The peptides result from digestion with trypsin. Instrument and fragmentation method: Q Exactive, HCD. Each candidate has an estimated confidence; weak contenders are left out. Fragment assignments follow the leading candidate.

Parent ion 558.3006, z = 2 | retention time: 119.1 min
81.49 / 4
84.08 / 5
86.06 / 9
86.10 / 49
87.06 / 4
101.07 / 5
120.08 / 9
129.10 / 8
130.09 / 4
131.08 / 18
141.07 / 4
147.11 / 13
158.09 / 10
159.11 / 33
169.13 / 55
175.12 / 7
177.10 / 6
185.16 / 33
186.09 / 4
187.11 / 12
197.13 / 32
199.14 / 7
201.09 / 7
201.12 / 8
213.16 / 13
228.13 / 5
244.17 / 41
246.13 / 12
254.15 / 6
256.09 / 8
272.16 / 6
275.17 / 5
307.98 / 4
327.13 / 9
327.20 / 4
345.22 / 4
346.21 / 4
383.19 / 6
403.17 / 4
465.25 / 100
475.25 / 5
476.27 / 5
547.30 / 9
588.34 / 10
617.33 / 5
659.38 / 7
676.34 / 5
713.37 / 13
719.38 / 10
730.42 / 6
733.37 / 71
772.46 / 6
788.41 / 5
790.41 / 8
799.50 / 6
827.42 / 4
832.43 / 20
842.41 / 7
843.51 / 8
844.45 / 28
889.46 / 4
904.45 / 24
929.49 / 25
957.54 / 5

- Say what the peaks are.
  175.12: y1 +R, 345.22: y3 +LG, 476.27: y4 +M, 547.30: y5 +A, 676.34: y6 +E, 733.37: y7 +G, 832.43: y8 +V, 929.49: y9 +P, 465.25: y9(2+), 187.11: b2 +SV, 158.09: y1-NH3, 159.11: a2, 169.13: internal VP-CO, 197.13: internal VP, 201.09: internal EA, 254.15: internal PVG, 383.19: internal PVGE, 86.10: imm L/I

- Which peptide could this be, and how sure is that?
  SVPVGEAMLGR
Estimated probability: 99%
Competing matches: none found

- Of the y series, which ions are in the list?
  y1, y3, y4, y5, y6, y7, y8 and y9.

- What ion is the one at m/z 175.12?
  m/z 175.12 is y1: the last residue (R), charge 1+.